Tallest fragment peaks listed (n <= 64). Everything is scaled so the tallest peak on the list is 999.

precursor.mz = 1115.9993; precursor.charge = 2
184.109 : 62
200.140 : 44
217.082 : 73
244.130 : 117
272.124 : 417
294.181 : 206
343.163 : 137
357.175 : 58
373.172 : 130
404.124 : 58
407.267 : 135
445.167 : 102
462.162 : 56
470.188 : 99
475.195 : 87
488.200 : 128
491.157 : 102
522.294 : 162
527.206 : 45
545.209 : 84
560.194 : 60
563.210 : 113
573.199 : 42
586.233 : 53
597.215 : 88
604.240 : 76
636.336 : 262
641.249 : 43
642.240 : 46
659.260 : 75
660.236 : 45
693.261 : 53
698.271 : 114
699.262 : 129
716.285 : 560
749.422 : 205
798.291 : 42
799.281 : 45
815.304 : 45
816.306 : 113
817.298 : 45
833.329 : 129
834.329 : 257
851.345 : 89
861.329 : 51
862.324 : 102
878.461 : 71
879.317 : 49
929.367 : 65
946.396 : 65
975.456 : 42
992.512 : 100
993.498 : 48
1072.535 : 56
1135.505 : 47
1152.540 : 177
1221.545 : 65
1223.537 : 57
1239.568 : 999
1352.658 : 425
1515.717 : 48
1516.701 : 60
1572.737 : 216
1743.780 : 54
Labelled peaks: 217.082 internal-DT | 244.130 a2 | 272.124 b2 | 294.181 y2 | 343.163 internal-LND | 357.175 internal-NEL | 373.172 b3 | 404.124 internal-C[Carbamidomethyl]NE | 407.267 y3 | 470.188 b4-H2O | 475.195 internal-ISC[Carbamidomethyl]N | 488.200 b4 | 491.157 internal-SC[Carbamidomethyl]NE | 522.294 y4 | 527.206 b5-H2O | 636.336 y5 | 641.249 b6-H2O | 642.240 b6-NH3 | 659.260 b6 | 698.271 b7-H2O | 699.262 b7-NH3 | 716.285 b7 | 749.422 y6 | 861.329 b8-H2O | 862.324 b8-NH3 | 878.461 y7 | 992.512 y8 | 1135.505 y9-NH3 | 1152.540 y9 | 1221.545 y10-H2O | 1239.568 y10 | 1352.658 y11 | 1515.717 y12 | 1572.737 y13
Candidate: [Carbamidomethyl]-VDTDGNGYISC[Carbamidomethyl]NELNDLFK, probability 50%; alternatively VD[Carbamidomethyl]TDGNGYISC[Carbamidomethyl]NELNDLFK, probability 15%; alternatively something unlisted, probability 35%
The peaks do not settle the modification site.

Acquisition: The sample derives from Mus musculus. Experimental condition: strain: C57BL/6; material: knee joint cartilage; health: osteoarthritis (anterior cruciate ligament transection). Proteolytic enzyme: trypsin. Instrument | Q Exactive HF.